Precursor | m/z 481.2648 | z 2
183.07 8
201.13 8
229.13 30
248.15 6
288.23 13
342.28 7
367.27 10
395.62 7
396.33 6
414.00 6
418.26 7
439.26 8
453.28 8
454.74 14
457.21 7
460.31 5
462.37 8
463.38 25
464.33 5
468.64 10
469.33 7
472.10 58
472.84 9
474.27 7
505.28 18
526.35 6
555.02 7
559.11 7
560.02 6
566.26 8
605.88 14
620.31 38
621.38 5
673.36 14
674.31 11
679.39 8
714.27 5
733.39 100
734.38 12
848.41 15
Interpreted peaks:
248.15,y2 +TK
418.26,y4 +AV
505.28,y5 +S
620.31,y6 +D
733.39,y7 +L
367.27,y7^2+
848.41,y8 +D
229.13,b2 +LD
342.28,b3 +L
457.21,b4 +D
714.27,b7 +SAV
439.26,b4-H2O
526.35,b5-H2O
201.13,a2
472.10,p-H2O^2+
621.38,y6 M+1
734.38,y7 M+1
Top hit: LDLDSAVTK, secure, 99%
Mass error: +2.4 ppm | Measured neutral mass: 960.515 Da

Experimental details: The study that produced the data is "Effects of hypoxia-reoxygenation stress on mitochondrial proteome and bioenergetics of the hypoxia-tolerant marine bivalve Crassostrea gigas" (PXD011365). Sample source (organism): Magallana gigas. Gill mitochondria isolated; total proteins separated by 1D PAGE and in-gel trypsin digested (LTQ Orbitrap Classic), or phosphoproteins enriched with Pro-Q Diamond, short 1D PAGE cleanup, in-gel digestion, StageTips; C18 nanoLC, data-dependent CID MS/MS on LTQ Orbitrap Velos. Recorded for this sample: material: gill mitochondria; extract: phosphoprotein-enriched mitochondrial proteins. Proteins were proteolysed with trypsin. Fragment tolerance: 0.5 m/z.